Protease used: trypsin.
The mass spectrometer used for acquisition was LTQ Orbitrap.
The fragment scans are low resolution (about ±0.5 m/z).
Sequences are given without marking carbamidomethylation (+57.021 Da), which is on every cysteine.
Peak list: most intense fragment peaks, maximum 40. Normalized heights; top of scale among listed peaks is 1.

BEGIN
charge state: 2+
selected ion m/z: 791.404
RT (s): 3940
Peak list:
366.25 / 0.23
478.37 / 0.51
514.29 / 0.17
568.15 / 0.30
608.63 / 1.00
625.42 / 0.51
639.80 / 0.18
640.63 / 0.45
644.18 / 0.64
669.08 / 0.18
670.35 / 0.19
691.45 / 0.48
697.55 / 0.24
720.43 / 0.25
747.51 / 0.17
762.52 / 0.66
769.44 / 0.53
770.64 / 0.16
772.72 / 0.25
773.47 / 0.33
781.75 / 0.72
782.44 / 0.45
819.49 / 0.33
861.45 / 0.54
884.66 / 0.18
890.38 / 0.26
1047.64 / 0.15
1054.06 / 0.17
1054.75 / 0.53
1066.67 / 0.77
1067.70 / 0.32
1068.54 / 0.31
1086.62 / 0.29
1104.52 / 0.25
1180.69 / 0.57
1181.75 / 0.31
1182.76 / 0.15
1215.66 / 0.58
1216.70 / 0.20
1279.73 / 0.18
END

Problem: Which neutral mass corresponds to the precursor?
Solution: It comes to 1580.793 Da, via (m/z − 1.00728) × 2.

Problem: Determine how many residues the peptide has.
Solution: It has 16 residues.

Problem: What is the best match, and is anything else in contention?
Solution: STGGPGAGLCVFPLDK[Label:13C(6)]
Probability correct: 99%

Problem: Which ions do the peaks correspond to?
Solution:
478.37	y4
625.42	y5 +F
884.66	y7 +CV
1054.75	y9 +GL
1279.73	y12 +PGA
640.63	y12 2+
669.08	y13 2+ +G
697.55	y14 2+ +G
1104.52	b12
1086.62	b12-H2O
670.35	a9
782.44	parent-H2O 2+